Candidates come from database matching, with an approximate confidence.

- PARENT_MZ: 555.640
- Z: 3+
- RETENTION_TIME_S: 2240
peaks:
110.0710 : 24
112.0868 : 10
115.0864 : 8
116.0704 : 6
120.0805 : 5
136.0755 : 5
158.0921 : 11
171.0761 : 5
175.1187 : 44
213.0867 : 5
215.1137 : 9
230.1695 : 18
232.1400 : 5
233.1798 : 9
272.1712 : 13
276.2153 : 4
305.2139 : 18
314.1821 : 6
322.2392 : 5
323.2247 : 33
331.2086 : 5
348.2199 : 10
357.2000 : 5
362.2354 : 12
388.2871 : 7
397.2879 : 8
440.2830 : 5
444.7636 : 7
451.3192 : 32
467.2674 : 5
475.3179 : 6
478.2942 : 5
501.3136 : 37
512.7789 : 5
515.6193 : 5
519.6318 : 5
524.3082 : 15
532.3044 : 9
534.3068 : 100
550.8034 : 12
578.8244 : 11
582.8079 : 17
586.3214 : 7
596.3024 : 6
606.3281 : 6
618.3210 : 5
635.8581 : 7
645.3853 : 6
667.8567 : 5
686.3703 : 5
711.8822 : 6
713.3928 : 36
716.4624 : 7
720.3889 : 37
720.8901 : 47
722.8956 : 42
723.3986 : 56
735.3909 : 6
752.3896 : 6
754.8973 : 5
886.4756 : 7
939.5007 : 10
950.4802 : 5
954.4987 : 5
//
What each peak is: 175.1187: y1 +R; 232.1400: y2 +G; 331.2086: y3 +V; 501.3136: y5 +AV; 713.3928: y7 +PN(deam); 357.2000: y7(2+); 578.8244: y11(2+); 362.2354: b1 +(tmtpro)-G; 596.3024: b3 +M(ox)S; 582.8079: b8(2+); 618.3210: b9(2+) +A; 667.8567: b10(2+) +V; 158.0921: y1-17; 215.1137: y2-17; 314.1821: y3-17; 939.5007: y9-17; 532.3044: b3-64; 645.3853: b4-64; 534.3068: prec-64(3+); 112.0868: immonium R-17; 305.2139: cleaved tag
Match: (tmtpro)-GM(ox)SISRPN(deam)AVVGR
How sure: 0.99
Lower-ranked matches: none
Modifications: a TMTpro tag on the N-terminus, oxidation on M2 and deamidation on N8
Elemental formula: C63[13C]7H122N20[15N]2O22S
Explained intensity: 41%
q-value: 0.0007
Organism: Homo sapiens

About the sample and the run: Sample: Homo sapiens. Proteins were cut into peptides with trypsin. Fragmentation: HCD; instrument: Orbitrap Exploris 480.